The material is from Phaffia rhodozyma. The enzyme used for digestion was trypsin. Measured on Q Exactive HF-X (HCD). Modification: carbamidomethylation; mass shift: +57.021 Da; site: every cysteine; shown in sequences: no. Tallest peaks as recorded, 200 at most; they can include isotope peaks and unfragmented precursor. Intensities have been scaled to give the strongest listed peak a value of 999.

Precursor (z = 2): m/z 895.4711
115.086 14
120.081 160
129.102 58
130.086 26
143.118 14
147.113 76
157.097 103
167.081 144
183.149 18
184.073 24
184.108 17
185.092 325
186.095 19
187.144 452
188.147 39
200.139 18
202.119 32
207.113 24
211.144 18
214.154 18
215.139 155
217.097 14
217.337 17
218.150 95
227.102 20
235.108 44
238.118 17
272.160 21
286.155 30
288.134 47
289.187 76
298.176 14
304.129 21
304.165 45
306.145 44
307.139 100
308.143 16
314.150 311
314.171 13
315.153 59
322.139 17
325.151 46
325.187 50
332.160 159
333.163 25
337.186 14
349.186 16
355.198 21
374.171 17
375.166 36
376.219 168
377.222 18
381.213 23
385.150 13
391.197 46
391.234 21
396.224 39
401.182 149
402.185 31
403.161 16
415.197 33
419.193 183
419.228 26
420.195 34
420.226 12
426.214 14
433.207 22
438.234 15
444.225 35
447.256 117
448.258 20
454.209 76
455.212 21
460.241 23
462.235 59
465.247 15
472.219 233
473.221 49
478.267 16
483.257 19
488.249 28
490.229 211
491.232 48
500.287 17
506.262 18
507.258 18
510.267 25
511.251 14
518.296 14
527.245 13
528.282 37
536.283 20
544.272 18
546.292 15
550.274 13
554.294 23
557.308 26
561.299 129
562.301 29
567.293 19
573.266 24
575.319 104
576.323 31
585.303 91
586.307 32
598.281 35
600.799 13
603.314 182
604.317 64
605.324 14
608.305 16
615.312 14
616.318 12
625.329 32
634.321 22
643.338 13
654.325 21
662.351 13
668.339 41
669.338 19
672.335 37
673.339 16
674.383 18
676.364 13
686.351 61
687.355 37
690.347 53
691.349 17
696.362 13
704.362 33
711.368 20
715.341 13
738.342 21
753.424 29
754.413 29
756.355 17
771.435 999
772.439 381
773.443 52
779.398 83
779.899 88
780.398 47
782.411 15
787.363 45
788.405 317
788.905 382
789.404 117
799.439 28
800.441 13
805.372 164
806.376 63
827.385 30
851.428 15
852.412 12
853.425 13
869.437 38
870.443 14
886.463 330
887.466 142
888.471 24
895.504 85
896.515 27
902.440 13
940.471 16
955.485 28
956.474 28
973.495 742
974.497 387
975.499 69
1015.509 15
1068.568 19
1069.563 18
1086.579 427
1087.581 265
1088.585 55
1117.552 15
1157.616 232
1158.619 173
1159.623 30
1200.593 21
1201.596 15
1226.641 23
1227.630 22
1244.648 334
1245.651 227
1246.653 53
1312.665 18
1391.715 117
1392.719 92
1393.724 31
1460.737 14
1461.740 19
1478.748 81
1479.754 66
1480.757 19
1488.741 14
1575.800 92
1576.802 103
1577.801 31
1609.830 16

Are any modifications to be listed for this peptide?
No, nothing to report.

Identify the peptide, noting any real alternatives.
TLPSFSALSDPLNASAAK
Confidence: very strong

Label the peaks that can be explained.
- imm. F, 120.08
- y(1)-H2O, 129.10
- y(1)-NH3, 130.09
- y(1), 147.11
- int. PS-CO, 157.10
- int. PS-H2O, 167.08
- int. LP-CO, 183.15
- int. PS, 185.09
- int. PS isotope, 186.10
- a(2), 187.14
- a(2) isotope, 188.15
- y(2)-H2O, 200.14
- int. SF-CO, 207.11
- int. LP, 211.14
- b(2), 215.14
- int. SF-H2O, 217.10
- y(2), 218.15
- int. SF, 235.11
- y(3)-NH3, 272.16
- int. FSA-H2O, 288.13
- y(3), 289.19
- int. LPS, 298.18
- int. SFS-H2O, 304.13
- int. FSA, 306.15
- int. PSF-H2O, 314.15
- int. PSF-H2O isotope, 315.15
- int. SFS, 322.14
- int. PLN, 325.19
- int. PSF, 332.16
- int. PSF isotope, 333.16
- y(4), 376.22
- y(4) isotope, 377.22
- b(4)-H2O, 381.21
- int. PLNA, 396.22
- int. PSFS, 419.19
- int. FSAL, 419.23
- int. PSFS isotope, 420.20
- y(5), 447.26
- y(5) isotope, 448.26
- int. PLNAS, 483.26
- int. PSFSA, 490.23
- int. PSFSA isotope, 491.23
- a(5), 518.30
- b(5)-H2O, 528.28
- y(6)-NH3, 544.27
- b(5), 546.29
- int. PLNASA, 554.29
- y(6), 561.30
- y(6) isotope, 562.30
- int. PSFSAL, 603.31
- int. PSFSAL isotope, 604.32
- int. PSFSAL 2nd isotope, 605.32
- b(6)-H2O, 615.31
- y(7), 674.38
- a(7), 676.36
- b(7)-H2O, 686.35
- b(7)-H2O isotope, 687.36
- y(14)++, 696.36
- b(7), 704.36
- y(8)-H2O, 753.42
- y(8)-NH3, 754.41
- y(8), 771.44
- y(8) isotope, 772.44
- y(8) 2nd isotope, 773.44
- y(16)-H2O++, 779.40
- y(16)-H2O++ isotope, 779.90
- y(16)-H2O++ 2nd isotope, 780.40
- y(16)++, 788.41
- y(16)++ isotope, 788.91
- y(16)++ 2nd isotope, 789.40
- b(8)-H2O, 799.44
- b(8)-H2O isotope, 800.44
- y(9)-NH3, 869.44
- y(9)-NH3 isotope, 870.44
- y(9), 886.46
- y(9) isotope, 887.47
- y(9) 2nd isotope, 888.47
- y(10)-H2O, 955.49
- y(10)-NH3, 956.47
- y(10), 973.50
- y(10) isotope, 974.50
- y(10) 2nd isotope, 975.50
- y(11)-H2O, 1068.57
- y(11)-H2O isotope, 1069.56
- y(11), 1086.58
- y(11) isotope, 1087.58
- y(11) 2nd isotope, 1088.59
- y(12), 1157.62
- y(12) isotope, 1158.62
- y(12) 2nd isotope, 1159.62
- y(13)-H2O, 1226.64
- y(13), 1244.65
- y(13) isotope, 1245.65
- y(13) 2nd isotope, 1246.65
- y(14), 1391.72
- y(14) isotope, 1392.72
- y(14) 2nd isotope, 1393.72
- y(15)-H2O, 1460.74
- y(15)-H2O isotope, 1461.74
- y(15), 1478.75
- y(15) isotope, 1479.75
- y(15) 2nd isotope, 1480.76
- y(16), 1575.80
- y(16) isotope, 1576.80
- y(16) 2nd isotope, 1577.80